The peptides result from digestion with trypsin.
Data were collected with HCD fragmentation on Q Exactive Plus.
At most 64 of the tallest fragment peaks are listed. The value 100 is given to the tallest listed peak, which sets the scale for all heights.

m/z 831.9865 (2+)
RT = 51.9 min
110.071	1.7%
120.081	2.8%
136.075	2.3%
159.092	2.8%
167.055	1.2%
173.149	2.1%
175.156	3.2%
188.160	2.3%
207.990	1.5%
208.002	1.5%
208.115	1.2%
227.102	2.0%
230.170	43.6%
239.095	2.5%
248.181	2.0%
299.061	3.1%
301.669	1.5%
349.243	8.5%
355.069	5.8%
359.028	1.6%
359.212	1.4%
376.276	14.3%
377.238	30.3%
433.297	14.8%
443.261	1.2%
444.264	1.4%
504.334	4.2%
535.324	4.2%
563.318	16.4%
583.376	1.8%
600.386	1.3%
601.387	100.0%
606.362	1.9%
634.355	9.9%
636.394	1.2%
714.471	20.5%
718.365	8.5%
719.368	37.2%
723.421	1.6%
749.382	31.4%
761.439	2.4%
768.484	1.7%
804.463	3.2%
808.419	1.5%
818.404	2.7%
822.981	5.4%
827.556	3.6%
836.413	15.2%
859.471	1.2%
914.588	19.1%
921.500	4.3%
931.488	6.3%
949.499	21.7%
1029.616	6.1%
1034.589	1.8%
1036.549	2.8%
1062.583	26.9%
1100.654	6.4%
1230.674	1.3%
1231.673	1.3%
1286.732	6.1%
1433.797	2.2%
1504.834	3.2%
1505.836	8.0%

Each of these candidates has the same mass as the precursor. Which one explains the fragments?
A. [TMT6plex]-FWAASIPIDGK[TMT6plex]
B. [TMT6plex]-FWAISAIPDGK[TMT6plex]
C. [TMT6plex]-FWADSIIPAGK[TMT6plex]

The answer is C, [TMT6plex]-FWADSIIPAGK[TMT6plex]. Totals of matched b and y ions: 9 for A, 9 for B and 18 for C.

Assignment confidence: 99%
Identified fragments: imm. F = 120.081; imm. W = 159.092; intact tag = 230.170; a(1) = 349.243; y(1) = 376.276; b(1) = 377.238; y(2) = 433.297; y(3) = 504.334; a(2) = 535.324; b(2) = 563.318; y(4)-H2O = 583.376; y(4) = 601.387; a(3) = 606.362; b(3) = 634.355; y(5) = 714.471; b(4) = 749.382; a(5) = 808.419; b(5)-H2O = 818.404; parent-H2O(2+) = 822.981; y(6) = 827.556; b(5) = 836.413; y(7) = 914.588; a(6) = 921.500; b(6)-H2O = 931.488; b(6) = 949.499; y(8) = 1029.616; a(7) = 1034.589; b(7) = 1062.583; y(9) = 1100.654; b(9) = 1230.674; b(9) iso1 = 1231.673; y(10) = 1286.732